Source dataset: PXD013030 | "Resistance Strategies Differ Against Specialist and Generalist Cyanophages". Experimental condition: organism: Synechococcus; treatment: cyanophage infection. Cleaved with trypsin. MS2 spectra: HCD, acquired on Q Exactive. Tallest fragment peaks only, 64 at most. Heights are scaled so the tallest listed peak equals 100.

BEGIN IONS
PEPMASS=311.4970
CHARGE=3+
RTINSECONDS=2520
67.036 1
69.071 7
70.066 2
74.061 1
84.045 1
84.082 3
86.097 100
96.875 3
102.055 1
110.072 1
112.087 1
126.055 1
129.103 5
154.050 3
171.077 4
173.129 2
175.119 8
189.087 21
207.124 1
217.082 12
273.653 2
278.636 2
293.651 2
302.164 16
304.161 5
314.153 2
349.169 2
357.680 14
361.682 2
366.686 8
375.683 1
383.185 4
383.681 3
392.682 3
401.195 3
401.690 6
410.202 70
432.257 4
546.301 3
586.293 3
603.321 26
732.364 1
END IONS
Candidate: ISEGNKER
Match confidence: 90%
Formula: C37H65N13O15; Monoisotopic mass: 931.4723 Da; Intensity explained: 86%; Bonds covered: 7 of 7; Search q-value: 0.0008; Neutral mass: 931.469 Da; Residues whose order the peaks leave open: none
Ions assigned: 175.119 is y1, 304.161 is y2, 432.257 is y3, 546.301 is y4, 273.653 is y4 2+, 603.321 is y5, 302.164 is y5 2+, 732.364 is y6, 366.686 is y6 2+, 410.202 is y7 2+, 586.293 is y5-NH3, 293.651 is y5-NH3 2+, 357.680 is y6-H2O 2+, 401.195 is y7-H2O 2+, 401.690 is y7-NH3 2+, 173.129 is a2, 189.087 is internal SE-CO, 217.082 is internal SE, 84.045 is immonium E-H2O, 84.082 is immonium K-NH3, 86.097 is immonium L/I, 102.055 is immonium E, 112.087 is immonium R-NH3